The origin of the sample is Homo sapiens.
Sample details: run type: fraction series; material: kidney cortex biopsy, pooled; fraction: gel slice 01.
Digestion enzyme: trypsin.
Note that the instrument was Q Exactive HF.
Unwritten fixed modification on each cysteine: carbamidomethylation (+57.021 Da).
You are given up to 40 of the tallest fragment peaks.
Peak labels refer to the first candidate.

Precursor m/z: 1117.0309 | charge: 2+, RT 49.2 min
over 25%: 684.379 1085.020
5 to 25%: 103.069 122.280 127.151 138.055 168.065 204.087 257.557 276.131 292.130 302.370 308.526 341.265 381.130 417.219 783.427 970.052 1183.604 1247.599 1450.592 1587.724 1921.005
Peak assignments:
  417.22 y4+
  684.38 y7+ +PVA
  1247.60 y12+
  292.13 b3+ +GFS
  1450.59 b13+
  1183.60 y12-CH4SO+
Call: GFSLELSDHSETM[Oxidation]VPVAGQGR 90%
Modifications: oxidation on M13
Molecular formula: C94H149N27O34S
Monoisotopic mass: 2232.0481 Da
Precursor error: -0.4 ppm
Backbone bonds with an ion: 5 of 20
Organism: Homo sapiens
Residues the ladder does not order: G1-S3, L4-H9, S10-M13, P15-A17, G18-R21